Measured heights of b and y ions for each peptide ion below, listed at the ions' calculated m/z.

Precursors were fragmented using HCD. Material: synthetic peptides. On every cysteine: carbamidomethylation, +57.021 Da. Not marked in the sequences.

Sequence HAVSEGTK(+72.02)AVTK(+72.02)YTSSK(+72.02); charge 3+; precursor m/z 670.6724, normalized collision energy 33
1. pic 110.071 intensité 76 y1++
2. pic 209.103 intensité 250 b2+
3. pic 219.134 intensité 999 y1+
4. pic 306.166 intensité 931 y2+
5. pic 308.172 intensité 216 b3+
6. pic 393.198 intensité 330 y3+
7. pic 395.204 intensité 75 b4+
8. pic 441.719 intensité 204 b8++
9. pic 477.238 intensité 183 b9++
10. pic 494.246 intensité 204 y4+
11. pic 524.246 intensité 145 b5+
12. pic 526.772 intensité 29 b10++
13. pic 577.296 intensité 45 b11++
14. pic 581.268 intensité 134 b6+
15. pic 657.309 intensité 192 y5+
16. pic 677.354 intensité 26 b12++
17. pic 682.315 intensité 319 b7+
18. pic 758.886 intensité 11 b13++
19. pic 809.410 intensité 12 b14++
20. pic 857.425 intensité 44 y6+
21. pic 882.432 intensité 382 b8+
22. pic 953.469 intensité 698 b9+
23. pic 958.473 intensité 56 y7+
24. pic 1052.537 intensité 347 b10+
25. pic 1057.541 intensité 17 y8+
26. pic 1128.578 intensité 10 y9+
27. pic 1153.585 intensité 228 b11+
28. pic 1353.701 intensité 86 b12+
29. pic 1516.764 intensité 18 b13+

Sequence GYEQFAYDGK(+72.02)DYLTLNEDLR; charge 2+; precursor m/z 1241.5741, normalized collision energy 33
1. pic 175.119 intensité 196 y1+
2. pic 221.092 intensité 55 b2+
3. pic 288.203 intensité 999 y2+
4. pic 350.135 intensité 57 b3+
5. pic 403.230 intensité 99 y3+
6. pic 478.193 intensité 17 b4+
7. pic 532.273 intensité 60 y4+
8. pic 646.315 intensité 178 y5+
9. pic 759.400 intensité 186 y6+
10. pic 859.362 intensité 44 b7+
11. pic 1213.063 intensité 30 y19++

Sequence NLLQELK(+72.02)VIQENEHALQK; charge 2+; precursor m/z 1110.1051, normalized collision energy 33
1. pic 147.113 intensité 123 y1+
2. pic 228.134 intensité 791 b2+
3. pic 275.171 intensité 129 y2+
4. pic 341.218 intensité 764 b3+
5. pic 388.255 intensité 140 y3+
6. pic 459.293 intensité 215 y4+
7. pic 469.277 intensité 141 b4+
8. pic 596.352 intensité 361 y5+
9. pic 598.320 intensité 427 b5+
10. pic 711.404 intensité 205 b6+
11. pic 725.394 intensité 96 y6+
12. pic 839.437 intensité 230 y7+
13. pic 911.520 intensité 192 b7+
14. pic 968.480 intensité 255 y8+
15. pic 1010.588 intensité 119 b8+
16. pic 1096.538 intensité 367 y9+
17. pic 1123.672 intensité 72 b9+
18. pic 1209.622 intensité 999 y10+
19. pic 1308.691 intensité 762 y11+
20. pic 1508.807 intensité 671 y12+
21. pic 1621.891 intensité 261 y13+
22. pic 1750.933 intensité 277 y14+